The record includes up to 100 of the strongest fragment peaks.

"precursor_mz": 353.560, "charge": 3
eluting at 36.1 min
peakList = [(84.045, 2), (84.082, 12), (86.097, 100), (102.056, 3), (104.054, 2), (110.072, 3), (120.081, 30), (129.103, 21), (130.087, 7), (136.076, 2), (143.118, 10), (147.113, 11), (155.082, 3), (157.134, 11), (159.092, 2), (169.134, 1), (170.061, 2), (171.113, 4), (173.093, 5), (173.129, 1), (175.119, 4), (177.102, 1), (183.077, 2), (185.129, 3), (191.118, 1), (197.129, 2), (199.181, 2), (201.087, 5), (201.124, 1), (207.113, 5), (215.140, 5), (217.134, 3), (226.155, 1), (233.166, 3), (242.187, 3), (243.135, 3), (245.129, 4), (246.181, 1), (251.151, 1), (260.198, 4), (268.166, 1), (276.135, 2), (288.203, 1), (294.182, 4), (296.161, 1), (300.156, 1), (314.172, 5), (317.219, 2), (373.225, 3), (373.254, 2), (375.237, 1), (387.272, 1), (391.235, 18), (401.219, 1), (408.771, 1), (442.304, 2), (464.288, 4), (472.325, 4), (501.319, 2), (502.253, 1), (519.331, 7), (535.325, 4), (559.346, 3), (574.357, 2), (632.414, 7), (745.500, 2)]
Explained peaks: 147.11 = y1 +K | 294.18 = y2 +F | 391.24 = y3 +P | 519.33 = y4 +K | 632.41 = y5 +I | 745.50 = y6 +I | 373.25 = y6++ | 408.77 = y7++ +A | 243.14 = b2 +VE[Methyl] | 314.17 = b3 +A | 129.10 = y1-H2O | 130.09 = y1-NH3 | 373.23 = y3-H2O | 501.32 = y4-H2O | 296.16 = b3-H2O | 215.14 = a2 | 157.13 = int AI-CO | 185.13 = int AI | 217.13 = int PF-CO | 226.16 = int KP | 242.19 = int IK | 245.13 = int PF | 84.08 = K-NH3 immonium | 86.10 = L/I immonium | 120.08 = F immonium
First choice: VE[Methyl]AIIKPFK
Certainty: probable
PTMs: methylation on E2; Elemental formula: C52H87N11O12; Calculated mass: 1057.6536 Da; Bonds covered: 7 of 8; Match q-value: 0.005

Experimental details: Peptides were generated by digestion with trypsin. Fragmentation: HCD; instrument: Q Exactive HF.